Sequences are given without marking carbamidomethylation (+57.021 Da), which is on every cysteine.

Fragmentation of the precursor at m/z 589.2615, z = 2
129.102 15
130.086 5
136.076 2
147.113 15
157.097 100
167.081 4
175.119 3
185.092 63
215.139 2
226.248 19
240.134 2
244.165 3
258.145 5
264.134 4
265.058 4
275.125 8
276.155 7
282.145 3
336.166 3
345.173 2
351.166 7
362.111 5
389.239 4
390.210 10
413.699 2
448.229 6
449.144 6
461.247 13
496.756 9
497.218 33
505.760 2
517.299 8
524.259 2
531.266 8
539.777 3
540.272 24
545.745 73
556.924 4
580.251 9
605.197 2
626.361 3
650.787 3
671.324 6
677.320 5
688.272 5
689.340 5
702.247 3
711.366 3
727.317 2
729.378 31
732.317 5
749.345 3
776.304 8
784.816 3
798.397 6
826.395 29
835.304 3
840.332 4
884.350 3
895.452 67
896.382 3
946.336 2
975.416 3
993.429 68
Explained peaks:
129.102,y1-18
130.086,y1-17
147.113,y1
157.097,a2
167.081,b2-18
185.092,b2
258.145,y2-18
264.134,b3-18
265.058,internal PS[Phospho]
276.155,y2
282.145,b3
351.166,b4-98
362.111,internal PPS[Phospho]
389.239,y3
448.229,y8-98^2+
449.144,b4
496.756,y9-98^2+
497.218,y8^2+
517.299,y4
540.272,p-98^2+
545.745,y9^2+
580.251,p-18^2+
605.197,internal PS[Phospho]PDQ
702.247,internal PPS[Phospho]PDQ
711.366,y6-18
729.378,y6
798.397,y7-98
884.350,b8-18
895.452,y8-98
896.382,y7
975.416,y8-18
993.429,y8
Matches: {"SPPS[Phospho]PDQIEK": "very high, 99%"}
Mods: phosphorylation on S4; Molecular formula: C47H77N12O21P; Intensity explained: 77%; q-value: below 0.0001; Precursor neutral mass: 1176.508 Da; Stretches of unproven order: P5-D6

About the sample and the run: The sample was taken from Arabidopsis thaliana. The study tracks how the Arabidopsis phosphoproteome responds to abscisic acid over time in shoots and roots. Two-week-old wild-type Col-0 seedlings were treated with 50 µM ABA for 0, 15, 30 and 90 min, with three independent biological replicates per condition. Sample conditions: strain: Col-0; genotype: wild type; material: shoot; treatment: abscisic acid (ABA); dose: 50 µM; time: 90 min; extract: phosphopeptide enrichment (HAMMOC). Proteolysis was carried out with trypsin. Spectra from Q Exactive, fragmentation method HCD.